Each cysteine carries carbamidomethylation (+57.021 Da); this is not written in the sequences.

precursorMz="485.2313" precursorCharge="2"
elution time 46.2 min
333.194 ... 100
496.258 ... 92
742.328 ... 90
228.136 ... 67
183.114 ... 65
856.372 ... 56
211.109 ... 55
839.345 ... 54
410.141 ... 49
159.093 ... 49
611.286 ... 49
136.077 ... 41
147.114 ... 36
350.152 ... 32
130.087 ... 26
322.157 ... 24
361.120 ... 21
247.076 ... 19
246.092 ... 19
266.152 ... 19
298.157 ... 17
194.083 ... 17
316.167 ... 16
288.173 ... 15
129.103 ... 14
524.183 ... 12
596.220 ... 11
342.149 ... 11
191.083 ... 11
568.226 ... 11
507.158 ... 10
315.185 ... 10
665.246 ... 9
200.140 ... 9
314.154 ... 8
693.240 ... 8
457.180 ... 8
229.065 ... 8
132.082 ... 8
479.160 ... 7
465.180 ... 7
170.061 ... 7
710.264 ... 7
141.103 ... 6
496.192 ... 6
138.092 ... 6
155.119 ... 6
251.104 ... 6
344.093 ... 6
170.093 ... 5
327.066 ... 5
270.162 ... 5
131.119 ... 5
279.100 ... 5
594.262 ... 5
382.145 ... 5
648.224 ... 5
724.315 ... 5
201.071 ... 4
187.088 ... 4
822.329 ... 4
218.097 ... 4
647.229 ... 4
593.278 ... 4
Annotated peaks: 147.114 is y(1) +K, 333.194 is y(2) +W, 496.258 is y(3) +Y, 611.286 is y(4) +D, 742.328 is y(5) +M, 856.372 is y(6) +N, 228.136 is b(2) +LN, 129.103 is y(1)-H2O, 130.087 is y(1)-NH3, 315.185 is y(2)-H2O, 316.167 is y(2)-NH3, 593.278 is y(4)-H2O, 594.262 is y(4)-NH3, 724.315 is y(5)-H2O, 839.345 is y(6)-NH3, 211.109 is b(2)-NH3, 342.149 is b(3)-NH3, 457.180 is b(4)-NH3, 200.140 is a(2), 218.097 is NM-CO internal, 246.092 is NM internal, 247.076 is MD internal, 251.104 is DY-CO internal, 279.100 is DY internal, 322.157 is YW-CO internal, 350.152 is YW internal, 361.120 is NMD internal, 410.141 is MDY internal, 465.180 is DYW internal, 524.183 is NMDY internal, 596.220 is MDYW internal, 136.077 is imm. Y, 159.093 is imm. W
Best candidate: LNMDYWK (very high, 99%)
Molecular formula: C45H64N10O12S
Theoretical neutral mass: 968.4426 Da
Mass error: +5.6 ppm
Bond coverage: 6 of 6
Taxon: Homo sapiens
Neutral mass: 968.448 Da
Order not fixed by the main ion series: none

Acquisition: Organism: Homo sapiens. Cleaved with trypsin. Spectra were acquired by HCD fragmentation.